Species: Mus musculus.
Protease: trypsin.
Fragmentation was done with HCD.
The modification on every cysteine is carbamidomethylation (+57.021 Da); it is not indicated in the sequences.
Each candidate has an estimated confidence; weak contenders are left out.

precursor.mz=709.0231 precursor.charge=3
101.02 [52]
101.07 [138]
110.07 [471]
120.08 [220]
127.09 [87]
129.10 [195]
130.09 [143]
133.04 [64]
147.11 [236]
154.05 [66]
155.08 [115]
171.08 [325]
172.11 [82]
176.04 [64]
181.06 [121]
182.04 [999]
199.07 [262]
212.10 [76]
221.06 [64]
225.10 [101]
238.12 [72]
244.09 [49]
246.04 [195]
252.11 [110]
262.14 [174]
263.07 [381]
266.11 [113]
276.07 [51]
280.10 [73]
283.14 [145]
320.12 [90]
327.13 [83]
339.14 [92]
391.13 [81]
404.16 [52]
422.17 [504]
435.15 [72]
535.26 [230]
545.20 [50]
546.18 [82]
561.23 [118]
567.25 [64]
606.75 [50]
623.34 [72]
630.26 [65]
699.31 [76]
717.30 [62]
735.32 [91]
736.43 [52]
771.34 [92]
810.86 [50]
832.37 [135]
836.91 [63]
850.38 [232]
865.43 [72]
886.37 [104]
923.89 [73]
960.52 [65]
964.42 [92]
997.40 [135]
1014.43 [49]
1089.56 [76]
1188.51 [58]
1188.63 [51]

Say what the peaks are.
147.11 y1 +K; 623.34 y5; 736.43 y6 +L; 960.52 y8 +SH; 1089.56 y9 +E; 1188.63 y10 +V; 836.91 y15²⁺; 865.43 y16²⁺ +G; 155.08 b1 +[+26.0157]-Q; 283.14 b2 +Q; 129.10 y1-H2O; 130.09 y1-NH3; 266.11 b2-NH3; 127.09 a1; 101.07 imm. Q; 110.07 imm. H; 120.08 imm. F

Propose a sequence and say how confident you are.
[+26.0157]-QQLGPNSGEVESHLSFLEK
Probability: 90%
Other contenders: none in contention